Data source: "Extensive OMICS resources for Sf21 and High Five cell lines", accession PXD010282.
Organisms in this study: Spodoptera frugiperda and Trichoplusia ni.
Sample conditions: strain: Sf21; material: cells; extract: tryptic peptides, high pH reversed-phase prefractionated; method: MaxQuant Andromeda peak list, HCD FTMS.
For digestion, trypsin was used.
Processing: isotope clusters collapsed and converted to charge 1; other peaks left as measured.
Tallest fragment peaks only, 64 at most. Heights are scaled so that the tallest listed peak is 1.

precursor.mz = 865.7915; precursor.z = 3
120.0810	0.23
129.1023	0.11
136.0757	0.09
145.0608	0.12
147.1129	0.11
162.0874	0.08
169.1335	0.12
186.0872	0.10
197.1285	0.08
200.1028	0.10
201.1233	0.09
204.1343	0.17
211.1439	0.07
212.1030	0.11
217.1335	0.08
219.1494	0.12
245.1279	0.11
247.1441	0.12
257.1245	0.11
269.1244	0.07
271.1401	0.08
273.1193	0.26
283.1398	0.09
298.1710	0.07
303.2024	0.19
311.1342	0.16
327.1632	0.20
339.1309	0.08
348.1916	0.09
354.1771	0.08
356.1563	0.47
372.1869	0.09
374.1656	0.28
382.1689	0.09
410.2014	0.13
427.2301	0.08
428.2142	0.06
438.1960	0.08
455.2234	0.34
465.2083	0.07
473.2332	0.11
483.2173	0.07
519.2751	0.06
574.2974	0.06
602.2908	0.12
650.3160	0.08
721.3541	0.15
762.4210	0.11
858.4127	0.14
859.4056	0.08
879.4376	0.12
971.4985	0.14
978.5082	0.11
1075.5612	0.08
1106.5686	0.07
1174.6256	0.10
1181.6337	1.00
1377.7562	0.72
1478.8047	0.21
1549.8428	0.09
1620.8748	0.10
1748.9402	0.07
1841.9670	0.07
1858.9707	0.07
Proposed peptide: SGQTVFVQGAAATPVPLLHAMTDVGK [confident, 99%]
Modified residues: none | Molecular formula: C115H187N31O35S | Calculated mass: 2594.3527 Da | Mass error: +0.0 ppm | Explained intensity: 70% | Bonds covered: 18 of 25 | Protein: 4-hydroxybutyrate coenzyme A transferase (LOC118270393, A0A9R0EYQ1) | Position in protein: 61-86 | Protein's organism: Spodoptera frugiperda | Observed mass: 2594.353 Da | Order not fixed by the main ion series: S1-G2, F6-Q8, G9-A10, P14-V15, P16-L17, T22-D23
Ions assigned: y11 (1181.6337) | y13 (1377.7562) | b4-H2O (356.1563) | b5-H2O (455.2234) | b4 (374.1656) | b3 (273.1193) | immonium F (120.0810) | y14 (1478.8047) | y3 (303.2024) | y2 (204.1343) | y7 (721.3541) | y9 (971.4985) | y8 (858.4127) | internal-VF (247.1441) | internal-PV-CO (169.1335) | b6-H2O (602.2908) | b2 (145.0608) | internal-VF-CO (219.1494) | y1-H2O (129.1023) | internal-QGA (257.1245) | b5 (473.2332) | y1 (147.1129) | internal-GQ (186.0872) | internal-GAA (200.1028) | y16 (1620.8748) | y15 (1549.8428) | internal-TV (201.1233) | internal-TVF (348.1916) | internal-GAAA (271.1401) | y6 (650.3160) | internal-PV (197.1285) | y18 (1748.9402) | y19-H2O (1858.9707) | internal-PL (211.1439) | y5 (519.2751)